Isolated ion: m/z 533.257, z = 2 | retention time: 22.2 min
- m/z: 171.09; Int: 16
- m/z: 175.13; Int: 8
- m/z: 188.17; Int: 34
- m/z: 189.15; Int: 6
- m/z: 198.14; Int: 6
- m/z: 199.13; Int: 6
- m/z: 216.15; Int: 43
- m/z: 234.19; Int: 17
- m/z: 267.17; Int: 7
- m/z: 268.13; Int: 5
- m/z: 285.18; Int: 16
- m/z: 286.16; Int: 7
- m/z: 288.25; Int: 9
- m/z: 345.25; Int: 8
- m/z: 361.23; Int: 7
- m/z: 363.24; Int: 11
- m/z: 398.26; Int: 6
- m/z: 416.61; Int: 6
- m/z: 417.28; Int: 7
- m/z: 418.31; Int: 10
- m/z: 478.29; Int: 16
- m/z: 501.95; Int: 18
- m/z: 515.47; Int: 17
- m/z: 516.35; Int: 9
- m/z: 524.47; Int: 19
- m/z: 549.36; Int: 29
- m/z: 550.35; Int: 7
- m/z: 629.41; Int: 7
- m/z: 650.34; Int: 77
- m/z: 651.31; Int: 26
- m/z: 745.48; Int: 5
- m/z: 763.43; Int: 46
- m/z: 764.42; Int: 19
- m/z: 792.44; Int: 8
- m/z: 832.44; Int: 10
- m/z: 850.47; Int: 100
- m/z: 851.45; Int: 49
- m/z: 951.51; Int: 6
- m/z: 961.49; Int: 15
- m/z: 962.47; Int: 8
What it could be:
- NTSLTADESK (high)
Mods: none | Formula: C42H72N12O20 | Theoretical neutral mass: 1064.4986 Da | Intensity explained: 76% | Cleavages seen: 8 of 9 | Neutral mass: 1064.499 Da | Order not fixed by the main ion series: S9-K10
Identified fragments: a2 (188.17); b2-H2O (198.14); b2 (216.15); y2 (234.19); b3-H2O (285.18); y3-H2O (345.25); y3 (363.24); b4-H2O (398.26); y4 (478.29); precursor-H2O^2 (524.47); y5 (549.36); y5 iso1 (550.35); y6 (650.34); y6 iso1 (651.31); y7-H2O (745.48); y7 (763.43); y7 iso1 (764.42); b8 (832.44); y8 (850.47); y8 iso1 (851.45); y9 (951.51)

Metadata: Recorded for this sample: organism: enrichment culture (Acetobacterium wieringae and Comamonas sp.); material: cells; medium: H2/bicarbonate minimal medium; treatment: no isoprene; time: 10 days. Cleavage enzyme: trypsin. MS2 spectra: HCD, acquired on Orbitrap Fusion Lumos. Fragment masses are of low resolution, good to about 0.5 m/z.